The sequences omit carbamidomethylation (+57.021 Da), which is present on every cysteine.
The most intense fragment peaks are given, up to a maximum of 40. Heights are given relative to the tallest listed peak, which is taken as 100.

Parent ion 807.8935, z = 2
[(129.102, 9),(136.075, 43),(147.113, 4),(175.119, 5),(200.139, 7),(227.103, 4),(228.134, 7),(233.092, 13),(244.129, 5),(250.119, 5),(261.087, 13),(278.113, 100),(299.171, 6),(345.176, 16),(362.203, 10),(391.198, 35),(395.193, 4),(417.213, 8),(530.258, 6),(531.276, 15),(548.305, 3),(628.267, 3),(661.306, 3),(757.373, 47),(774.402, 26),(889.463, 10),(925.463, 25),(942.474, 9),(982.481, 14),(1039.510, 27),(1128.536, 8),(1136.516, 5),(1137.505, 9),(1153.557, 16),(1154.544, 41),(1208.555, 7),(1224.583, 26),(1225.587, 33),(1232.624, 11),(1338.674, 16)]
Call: no reliable match
Precursor neutral mass: 1613.772 Da

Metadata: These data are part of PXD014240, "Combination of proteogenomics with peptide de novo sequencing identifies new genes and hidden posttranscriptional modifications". In terms of species, the sample is from Sordaria macrospora. Conditions of this sample: strain: R19027 (wild type); genotype: wild type; genome: PRJNA391581; material: mycelium; time: 7 days; medium: BMM liquid medium; method: trypsin digestion, pH 8. Cleavage enzyme: trypsin.